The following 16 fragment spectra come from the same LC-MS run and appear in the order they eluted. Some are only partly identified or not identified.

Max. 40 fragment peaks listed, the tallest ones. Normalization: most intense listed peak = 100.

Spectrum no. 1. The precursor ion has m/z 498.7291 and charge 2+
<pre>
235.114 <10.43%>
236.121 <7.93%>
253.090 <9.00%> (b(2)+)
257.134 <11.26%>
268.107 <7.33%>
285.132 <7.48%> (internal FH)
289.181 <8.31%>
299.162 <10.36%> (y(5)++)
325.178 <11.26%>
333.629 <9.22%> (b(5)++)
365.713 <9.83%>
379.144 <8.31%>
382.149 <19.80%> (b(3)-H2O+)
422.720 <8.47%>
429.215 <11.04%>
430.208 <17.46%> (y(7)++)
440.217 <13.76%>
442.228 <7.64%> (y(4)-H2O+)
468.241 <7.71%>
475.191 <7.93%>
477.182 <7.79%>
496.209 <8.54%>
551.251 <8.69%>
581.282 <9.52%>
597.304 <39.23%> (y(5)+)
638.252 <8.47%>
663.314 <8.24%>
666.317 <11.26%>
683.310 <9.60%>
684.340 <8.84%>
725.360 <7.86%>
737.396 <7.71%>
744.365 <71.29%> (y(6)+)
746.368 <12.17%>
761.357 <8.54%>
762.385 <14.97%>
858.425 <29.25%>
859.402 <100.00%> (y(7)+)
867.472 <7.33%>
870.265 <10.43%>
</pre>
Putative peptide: HDFHEGVR
Confidence: 90%
Other possibilities: -
Error: -13.7 ppm; Intensity explained: 49%; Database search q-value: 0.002; Precursor neutral mass: 995.444 Da

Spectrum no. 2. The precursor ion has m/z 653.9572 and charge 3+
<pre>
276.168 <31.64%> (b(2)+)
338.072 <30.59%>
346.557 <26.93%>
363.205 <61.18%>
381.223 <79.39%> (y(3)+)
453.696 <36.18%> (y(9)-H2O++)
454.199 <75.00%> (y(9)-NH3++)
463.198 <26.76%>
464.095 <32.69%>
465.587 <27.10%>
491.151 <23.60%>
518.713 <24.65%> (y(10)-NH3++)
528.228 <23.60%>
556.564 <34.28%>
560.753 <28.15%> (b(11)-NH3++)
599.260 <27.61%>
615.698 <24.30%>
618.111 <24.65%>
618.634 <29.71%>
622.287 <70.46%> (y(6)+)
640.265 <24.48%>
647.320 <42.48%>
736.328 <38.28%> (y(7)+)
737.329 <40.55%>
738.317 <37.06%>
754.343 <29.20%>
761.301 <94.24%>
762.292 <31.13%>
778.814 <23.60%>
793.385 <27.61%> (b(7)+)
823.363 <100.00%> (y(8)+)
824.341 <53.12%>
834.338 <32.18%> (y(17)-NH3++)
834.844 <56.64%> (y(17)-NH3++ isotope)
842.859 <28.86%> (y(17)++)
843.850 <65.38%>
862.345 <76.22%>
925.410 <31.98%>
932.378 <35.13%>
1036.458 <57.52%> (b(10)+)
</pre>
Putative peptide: FKPGESFGGETSNS(-h2o)GDPHK
Confidence: 20%
Other possibilities: FKPGESFGGETSNSGD(-h2o)PHK (20%)
Precursor neutral mass: 1958.850 Da

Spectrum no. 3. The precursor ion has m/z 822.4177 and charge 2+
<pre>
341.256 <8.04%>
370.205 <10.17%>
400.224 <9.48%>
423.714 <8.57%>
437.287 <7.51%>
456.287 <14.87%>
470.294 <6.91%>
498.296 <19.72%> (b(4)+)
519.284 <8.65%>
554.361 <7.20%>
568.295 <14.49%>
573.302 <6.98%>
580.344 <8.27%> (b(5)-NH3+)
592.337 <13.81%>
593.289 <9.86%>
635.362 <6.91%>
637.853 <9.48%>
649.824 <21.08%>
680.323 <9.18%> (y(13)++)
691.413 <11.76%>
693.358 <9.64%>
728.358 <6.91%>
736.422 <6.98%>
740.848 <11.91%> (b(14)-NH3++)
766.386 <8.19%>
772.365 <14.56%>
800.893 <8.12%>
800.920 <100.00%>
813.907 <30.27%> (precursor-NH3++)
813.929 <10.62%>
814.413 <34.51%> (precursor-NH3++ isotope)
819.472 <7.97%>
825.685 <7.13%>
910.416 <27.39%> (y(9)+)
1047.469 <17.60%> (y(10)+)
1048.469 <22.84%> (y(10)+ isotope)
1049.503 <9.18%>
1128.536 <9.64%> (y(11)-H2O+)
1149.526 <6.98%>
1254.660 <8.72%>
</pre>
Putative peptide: LK(carb)NVVHGASNAYEAK
Confidence: 25%
Other possibilities: LKNVVHGASNAYEAK(carb) (10%)
Precursor neutral mass: 1642.821 Da

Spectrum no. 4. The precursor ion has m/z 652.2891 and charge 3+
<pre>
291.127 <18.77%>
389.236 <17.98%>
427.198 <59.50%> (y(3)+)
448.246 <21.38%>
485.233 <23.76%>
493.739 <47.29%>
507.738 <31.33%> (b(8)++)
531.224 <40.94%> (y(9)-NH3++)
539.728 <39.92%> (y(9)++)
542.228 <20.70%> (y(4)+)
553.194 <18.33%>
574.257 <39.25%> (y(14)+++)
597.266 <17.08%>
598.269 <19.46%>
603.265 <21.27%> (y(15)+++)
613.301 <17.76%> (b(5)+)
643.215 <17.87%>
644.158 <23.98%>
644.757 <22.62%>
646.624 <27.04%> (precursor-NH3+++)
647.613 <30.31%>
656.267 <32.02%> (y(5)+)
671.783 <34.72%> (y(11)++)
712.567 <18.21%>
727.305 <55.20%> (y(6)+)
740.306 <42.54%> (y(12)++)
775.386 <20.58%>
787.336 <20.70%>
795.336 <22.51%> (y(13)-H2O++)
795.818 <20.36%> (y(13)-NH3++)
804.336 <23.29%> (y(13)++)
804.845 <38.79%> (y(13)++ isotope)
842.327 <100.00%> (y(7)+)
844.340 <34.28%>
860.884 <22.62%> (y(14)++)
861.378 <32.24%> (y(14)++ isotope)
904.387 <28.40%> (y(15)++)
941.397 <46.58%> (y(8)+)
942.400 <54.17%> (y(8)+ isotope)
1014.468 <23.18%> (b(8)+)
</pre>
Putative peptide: FSIQHTYHVDANDHDR
Confidence: 99%
Other possibilities: -
Error: -13.4 ppm; Intensity explained: 70%; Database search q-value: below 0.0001; Precursor neutral mass: 1953.845 Da

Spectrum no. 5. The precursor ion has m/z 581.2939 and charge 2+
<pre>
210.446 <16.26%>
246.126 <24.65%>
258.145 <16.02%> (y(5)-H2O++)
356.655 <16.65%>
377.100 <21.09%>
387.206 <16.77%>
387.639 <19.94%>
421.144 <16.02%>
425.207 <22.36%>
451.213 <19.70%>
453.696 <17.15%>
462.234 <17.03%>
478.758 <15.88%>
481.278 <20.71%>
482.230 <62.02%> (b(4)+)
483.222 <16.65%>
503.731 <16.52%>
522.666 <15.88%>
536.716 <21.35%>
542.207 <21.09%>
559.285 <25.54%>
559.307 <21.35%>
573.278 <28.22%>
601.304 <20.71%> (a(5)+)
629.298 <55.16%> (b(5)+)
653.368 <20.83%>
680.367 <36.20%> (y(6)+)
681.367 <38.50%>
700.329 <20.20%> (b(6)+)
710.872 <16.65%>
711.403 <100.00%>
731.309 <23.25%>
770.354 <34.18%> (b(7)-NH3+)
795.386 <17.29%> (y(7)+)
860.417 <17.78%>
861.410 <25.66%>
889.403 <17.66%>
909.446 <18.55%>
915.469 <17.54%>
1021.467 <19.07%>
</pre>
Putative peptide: RLN(-nh3)DFASTVR
Confidence: 30%
Other possibilities: -
Precursor neutral mass: 1160.573 Da

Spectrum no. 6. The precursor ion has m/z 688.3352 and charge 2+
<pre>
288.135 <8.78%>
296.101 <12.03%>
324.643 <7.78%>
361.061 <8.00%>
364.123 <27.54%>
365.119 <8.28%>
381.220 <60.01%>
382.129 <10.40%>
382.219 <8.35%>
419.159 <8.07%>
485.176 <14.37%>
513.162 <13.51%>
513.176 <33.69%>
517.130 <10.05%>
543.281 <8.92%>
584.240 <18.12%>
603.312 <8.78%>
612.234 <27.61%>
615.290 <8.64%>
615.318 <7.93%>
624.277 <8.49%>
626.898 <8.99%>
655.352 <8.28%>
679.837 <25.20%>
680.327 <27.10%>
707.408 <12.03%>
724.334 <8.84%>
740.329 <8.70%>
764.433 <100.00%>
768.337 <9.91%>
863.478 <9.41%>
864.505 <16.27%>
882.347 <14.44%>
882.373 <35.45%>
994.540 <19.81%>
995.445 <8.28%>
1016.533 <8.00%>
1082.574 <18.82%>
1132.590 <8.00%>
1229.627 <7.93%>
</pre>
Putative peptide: unknown
Precursor neutral mass: 1374.656 Da

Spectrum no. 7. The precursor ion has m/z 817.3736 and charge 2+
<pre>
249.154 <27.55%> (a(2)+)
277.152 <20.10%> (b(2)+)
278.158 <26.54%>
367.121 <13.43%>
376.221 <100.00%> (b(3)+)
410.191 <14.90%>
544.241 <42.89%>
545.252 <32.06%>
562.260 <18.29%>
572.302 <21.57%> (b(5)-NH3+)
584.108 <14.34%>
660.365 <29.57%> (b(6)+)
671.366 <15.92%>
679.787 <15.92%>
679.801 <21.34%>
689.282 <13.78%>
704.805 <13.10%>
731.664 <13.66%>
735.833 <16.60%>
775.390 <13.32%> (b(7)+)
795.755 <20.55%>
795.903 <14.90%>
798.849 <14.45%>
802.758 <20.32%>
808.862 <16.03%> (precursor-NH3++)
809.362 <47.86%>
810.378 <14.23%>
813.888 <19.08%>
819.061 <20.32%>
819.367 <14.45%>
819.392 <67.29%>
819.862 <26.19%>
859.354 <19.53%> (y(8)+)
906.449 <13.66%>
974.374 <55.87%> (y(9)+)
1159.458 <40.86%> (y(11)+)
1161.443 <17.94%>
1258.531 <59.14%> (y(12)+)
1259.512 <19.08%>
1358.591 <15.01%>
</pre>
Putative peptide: YLVVNADEGEPGT(-h2o)C(cam)K
Confidence: 20%
Other possibilities: YLVVNADEGE(-h2o)PGTC(cam)K (10%); YLVVNADE(-h2o)GEPGTC(cam)K (10%)
Precursor neutral mass: 1632.733 Da

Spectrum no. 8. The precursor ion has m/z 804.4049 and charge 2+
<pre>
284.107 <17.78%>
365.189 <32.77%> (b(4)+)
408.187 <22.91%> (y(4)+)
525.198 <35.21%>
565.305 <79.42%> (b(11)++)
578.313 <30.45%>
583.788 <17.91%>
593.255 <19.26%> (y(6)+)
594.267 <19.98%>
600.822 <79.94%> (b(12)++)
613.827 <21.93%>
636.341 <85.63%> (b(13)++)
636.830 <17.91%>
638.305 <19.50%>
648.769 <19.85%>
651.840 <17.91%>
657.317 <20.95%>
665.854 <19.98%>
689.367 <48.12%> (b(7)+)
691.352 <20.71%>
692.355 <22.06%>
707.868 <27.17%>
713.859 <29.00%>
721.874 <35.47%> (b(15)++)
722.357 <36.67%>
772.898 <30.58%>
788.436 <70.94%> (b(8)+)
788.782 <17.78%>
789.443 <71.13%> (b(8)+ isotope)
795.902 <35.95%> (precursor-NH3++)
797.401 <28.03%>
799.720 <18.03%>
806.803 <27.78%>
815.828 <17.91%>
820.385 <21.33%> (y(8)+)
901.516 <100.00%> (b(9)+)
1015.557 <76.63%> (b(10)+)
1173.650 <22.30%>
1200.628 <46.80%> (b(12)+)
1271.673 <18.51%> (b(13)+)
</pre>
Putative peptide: VAGHPNIVINNAAGNF
Confidence: 99%
Other possibilities: -
Error: -16.4 ppm; Intensity explained: 60%; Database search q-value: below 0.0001; Precursor neutral mass: 1606.795 Da

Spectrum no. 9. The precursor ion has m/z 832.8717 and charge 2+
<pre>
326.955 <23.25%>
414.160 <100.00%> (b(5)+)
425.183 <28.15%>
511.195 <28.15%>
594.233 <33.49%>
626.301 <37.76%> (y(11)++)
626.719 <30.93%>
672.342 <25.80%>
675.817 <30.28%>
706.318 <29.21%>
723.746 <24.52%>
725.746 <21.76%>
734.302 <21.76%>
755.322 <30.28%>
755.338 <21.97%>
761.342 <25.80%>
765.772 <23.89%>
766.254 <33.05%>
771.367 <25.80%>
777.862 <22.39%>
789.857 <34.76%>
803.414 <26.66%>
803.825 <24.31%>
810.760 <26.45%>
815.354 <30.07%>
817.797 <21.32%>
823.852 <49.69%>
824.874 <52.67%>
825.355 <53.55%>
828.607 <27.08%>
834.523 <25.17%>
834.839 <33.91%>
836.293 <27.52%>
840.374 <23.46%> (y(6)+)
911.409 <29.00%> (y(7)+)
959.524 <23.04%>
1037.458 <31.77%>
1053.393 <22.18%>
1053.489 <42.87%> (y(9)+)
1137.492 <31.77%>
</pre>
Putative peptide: SPGGN(deam)PTAAATWAC(cam)FR
Confidence: 55%
Other possibilities: -
Precursor neutral mass: 1663.729 Da

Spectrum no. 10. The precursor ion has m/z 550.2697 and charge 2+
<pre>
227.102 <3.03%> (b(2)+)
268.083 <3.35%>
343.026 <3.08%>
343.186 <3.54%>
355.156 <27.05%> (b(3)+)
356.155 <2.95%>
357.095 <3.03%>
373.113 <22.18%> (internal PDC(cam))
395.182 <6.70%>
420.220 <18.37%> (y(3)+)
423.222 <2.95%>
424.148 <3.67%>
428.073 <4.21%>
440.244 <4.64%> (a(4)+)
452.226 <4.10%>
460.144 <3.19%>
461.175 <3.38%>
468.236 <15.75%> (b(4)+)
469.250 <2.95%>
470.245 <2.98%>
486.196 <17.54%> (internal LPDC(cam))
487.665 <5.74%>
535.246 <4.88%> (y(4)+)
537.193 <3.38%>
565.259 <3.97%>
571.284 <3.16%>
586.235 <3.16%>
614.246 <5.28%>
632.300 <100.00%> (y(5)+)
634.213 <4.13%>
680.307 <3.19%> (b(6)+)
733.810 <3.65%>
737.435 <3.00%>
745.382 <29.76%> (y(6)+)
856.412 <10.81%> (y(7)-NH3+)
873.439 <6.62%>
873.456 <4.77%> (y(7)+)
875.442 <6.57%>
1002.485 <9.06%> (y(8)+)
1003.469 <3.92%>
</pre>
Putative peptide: PEQLPDC(cam)LK
Confidence: 99%
Other possibilities: -
Error: -11.9 ppm; Intensity explained: 73%; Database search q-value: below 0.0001; Precursor neutral mass: 1098.525 Da

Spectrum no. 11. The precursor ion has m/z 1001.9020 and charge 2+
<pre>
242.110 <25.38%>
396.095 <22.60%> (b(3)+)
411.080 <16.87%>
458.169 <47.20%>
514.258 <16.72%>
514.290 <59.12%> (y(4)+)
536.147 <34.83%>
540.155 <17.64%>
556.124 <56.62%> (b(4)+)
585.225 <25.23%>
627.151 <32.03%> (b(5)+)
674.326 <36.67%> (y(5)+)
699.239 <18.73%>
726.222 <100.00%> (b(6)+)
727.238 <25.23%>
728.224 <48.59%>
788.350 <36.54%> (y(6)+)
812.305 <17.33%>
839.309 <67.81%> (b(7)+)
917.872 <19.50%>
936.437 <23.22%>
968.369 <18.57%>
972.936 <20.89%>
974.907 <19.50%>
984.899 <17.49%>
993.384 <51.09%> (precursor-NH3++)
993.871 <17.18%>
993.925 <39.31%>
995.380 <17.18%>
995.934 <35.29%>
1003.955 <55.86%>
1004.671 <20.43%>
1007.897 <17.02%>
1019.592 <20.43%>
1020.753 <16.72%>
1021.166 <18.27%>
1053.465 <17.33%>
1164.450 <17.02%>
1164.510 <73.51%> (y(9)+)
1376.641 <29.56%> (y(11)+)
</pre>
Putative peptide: C(pyrocam)HDC(cam)AVINDFNC(cam)PEIR
Confidence: 40%
Other possibilities: -
Precursor neutral mass: 2001.789 Da

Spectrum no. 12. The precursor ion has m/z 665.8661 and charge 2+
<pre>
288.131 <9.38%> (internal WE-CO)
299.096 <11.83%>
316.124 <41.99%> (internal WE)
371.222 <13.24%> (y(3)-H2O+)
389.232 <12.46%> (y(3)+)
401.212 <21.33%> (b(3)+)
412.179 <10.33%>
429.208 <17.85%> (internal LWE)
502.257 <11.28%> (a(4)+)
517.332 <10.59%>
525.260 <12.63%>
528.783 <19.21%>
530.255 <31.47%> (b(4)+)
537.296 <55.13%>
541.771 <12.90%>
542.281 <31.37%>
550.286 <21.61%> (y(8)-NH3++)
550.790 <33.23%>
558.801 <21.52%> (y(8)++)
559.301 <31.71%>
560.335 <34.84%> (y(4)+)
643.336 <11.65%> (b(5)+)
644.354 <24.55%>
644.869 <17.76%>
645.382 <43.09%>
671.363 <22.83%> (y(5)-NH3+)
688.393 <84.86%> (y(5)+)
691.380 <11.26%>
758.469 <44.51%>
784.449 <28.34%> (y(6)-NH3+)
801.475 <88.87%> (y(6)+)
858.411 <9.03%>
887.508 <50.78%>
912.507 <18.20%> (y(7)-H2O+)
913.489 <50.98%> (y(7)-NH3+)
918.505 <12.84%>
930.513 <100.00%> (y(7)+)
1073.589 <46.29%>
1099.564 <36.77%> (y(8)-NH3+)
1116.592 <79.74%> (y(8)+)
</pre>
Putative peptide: TLWEIQK(carb)ELK
Confidence: 90%
Other possibilities: -
Error: -8.7 ppm; Intensity explained: 61%; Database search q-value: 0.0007; Precursor neutral mass: 1329.718 Da

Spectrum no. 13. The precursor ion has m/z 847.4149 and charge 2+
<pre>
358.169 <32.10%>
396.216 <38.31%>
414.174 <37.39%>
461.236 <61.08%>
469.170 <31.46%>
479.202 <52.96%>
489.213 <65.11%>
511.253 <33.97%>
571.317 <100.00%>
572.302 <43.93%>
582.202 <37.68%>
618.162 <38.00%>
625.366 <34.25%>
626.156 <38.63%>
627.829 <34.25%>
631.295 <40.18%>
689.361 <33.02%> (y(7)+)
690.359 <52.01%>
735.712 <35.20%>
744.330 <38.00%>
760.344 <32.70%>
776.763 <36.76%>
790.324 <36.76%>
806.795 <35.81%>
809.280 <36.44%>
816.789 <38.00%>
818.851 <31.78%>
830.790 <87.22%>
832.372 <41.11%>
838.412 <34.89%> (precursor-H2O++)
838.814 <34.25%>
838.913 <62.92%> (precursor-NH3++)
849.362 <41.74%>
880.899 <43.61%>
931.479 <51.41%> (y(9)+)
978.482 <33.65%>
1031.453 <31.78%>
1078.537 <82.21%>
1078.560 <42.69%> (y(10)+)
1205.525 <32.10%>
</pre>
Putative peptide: LSDGSGVFEIAEASGVR
Confidence: 60%
Other possibilities: -
Precursor neutral mass: 1692.815 Da

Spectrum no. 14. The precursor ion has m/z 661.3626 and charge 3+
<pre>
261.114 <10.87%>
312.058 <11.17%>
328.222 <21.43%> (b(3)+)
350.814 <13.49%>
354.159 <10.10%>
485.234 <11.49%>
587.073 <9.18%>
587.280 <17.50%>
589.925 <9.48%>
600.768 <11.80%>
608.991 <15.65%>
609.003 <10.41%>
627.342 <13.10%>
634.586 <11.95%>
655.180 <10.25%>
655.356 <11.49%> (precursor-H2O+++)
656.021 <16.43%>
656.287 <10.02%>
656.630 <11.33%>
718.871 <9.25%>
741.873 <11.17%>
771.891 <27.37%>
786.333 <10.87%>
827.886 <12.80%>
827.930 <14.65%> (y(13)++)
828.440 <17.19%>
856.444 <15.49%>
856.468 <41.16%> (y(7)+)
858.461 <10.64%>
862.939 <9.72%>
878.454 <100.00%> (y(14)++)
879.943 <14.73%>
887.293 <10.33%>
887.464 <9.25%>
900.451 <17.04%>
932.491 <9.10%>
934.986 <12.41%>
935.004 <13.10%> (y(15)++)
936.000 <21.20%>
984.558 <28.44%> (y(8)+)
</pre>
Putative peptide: LITIN(deam)QQWKPIEELQK
Confidence: 55%
Other possibilities: LITINQ(deam)QWKPIEELQK (20%); LITINQQ(deam)WKPIEELQK (15%)
Precursor neutral mass: 1981.066 Da

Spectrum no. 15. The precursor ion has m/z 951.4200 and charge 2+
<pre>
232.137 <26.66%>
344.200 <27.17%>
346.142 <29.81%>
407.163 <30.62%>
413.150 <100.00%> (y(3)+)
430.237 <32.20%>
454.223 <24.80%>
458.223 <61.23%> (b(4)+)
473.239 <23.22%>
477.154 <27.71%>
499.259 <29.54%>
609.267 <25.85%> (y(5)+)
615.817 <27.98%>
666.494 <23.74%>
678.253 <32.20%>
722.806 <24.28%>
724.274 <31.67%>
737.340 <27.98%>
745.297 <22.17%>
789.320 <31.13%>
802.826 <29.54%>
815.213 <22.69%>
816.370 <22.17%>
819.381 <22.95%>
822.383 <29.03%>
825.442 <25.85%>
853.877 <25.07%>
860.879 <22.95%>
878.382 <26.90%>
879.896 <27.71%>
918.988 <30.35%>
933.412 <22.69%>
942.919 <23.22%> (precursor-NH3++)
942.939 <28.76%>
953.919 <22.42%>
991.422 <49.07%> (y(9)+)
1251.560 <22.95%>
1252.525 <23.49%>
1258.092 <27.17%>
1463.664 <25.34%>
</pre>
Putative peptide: SEQLPPC(cam)VNPGNPVFSC(cam)
Confidence: 55%
Other possibilities: -
Precursor neutral mass: 1900.825 Da

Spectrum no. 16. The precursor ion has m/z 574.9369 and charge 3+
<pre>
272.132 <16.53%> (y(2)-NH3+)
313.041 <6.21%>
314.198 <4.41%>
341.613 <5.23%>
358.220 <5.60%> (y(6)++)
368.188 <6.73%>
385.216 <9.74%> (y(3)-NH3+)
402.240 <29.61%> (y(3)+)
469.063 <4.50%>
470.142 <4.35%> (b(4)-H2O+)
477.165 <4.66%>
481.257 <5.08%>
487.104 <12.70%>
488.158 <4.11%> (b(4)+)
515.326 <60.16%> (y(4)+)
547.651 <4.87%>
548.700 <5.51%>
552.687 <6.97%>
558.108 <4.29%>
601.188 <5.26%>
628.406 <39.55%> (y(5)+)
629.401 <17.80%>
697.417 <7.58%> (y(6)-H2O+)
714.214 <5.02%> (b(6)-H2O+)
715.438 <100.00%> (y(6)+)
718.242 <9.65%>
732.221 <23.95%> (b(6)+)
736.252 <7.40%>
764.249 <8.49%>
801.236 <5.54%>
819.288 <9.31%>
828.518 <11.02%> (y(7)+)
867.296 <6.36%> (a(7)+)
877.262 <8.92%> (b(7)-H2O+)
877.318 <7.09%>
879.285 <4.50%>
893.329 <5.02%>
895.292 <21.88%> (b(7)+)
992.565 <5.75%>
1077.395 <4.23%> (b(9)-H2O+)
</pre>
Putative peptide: M(ox)PC(cam)T(-h2o)EDYLSLILNR
Confidence: 55%
Other possibilities: M(ox)PC(cam)TED(-h2o)YLSLILNR (15%); M(ox)PC(cam)TE(-h2o)DYLSLILNR (15%)
Precursor neutral mass: 1721.789 Da

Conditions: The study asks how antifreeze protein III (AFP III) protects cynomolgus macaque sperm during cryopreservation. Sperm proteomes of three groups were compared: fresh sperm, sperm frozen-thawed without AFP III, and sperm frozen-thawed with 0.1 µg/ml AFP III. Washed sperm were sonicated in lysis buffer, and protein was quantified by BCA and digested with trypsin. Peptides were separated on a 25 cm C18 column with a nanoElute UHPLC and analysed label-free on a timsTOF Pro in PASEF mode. Sample conditions: organism: Macaca fascicularis; material: sperm. Proteins were proteolysed with trypsin. The measurements were made on timsTOF Pro.